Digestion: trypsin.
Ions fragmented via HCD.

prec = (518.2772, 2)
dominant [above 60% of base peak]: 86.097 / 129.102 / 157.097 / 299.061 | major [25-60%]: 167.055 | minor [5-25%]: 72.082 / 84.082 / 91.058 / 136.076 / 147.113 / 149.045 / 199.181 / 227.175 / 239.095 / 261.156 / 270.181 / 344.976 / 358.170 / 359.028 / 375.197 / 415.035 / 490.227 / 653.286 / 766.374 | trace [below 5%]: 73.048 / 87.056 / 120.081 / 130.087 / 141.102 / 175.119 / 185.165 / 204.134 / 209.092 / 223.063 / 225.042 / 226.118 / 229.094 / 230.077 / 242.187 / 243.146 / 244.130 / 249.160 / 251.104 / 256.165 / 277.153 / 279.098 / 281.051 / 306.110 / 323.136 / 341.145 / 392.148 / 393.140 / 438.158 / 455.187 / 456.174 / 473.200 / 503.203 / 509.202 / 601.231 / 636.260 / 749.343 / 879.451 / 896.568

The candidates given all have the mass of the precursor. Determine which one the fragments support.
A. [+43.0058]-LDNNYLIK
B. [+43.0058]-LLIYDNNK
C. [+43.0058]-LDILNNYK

The peptide is [+43.0058]-LLIYDNNK (B). Match counts for b and y ions: 3 for A, 9 for B and 3 for C.

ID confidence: 99%
Fragment assignments: 84.082 is Imm-K-NH3; 86.097 is Imm-L/I; 87.056 is Imm-N; 129.102 is a1; 130.087 is y1-NH3; 136.076 is Imm-Y; 147.113 is y1; 157.097 is b1; 199.181 is internal-LI-CO; 227.175 is internal-LI; 229.094 is internal-NN; 230.077 is internal-DN; 242.187 is a2; 243.146 is y2-H2O; 244.130 is y2-NH3; 249.160 is internal-IY-CO; 251.104 is internal-YD-CO; 261.156 is y2; 270.181 is b2; 277.153 is internal-IY; 279.098 is internal-YD; 358.170 is y3-NH3; 375.197 is y3; 393.140 is internal-YDN; 473.200 is y4-NH3; 490.227 is y4; 636.260 is y5-NH3; 653.286 is y5; 749.343 is y6-NH3; 766.374 is y6; 879.451 is y7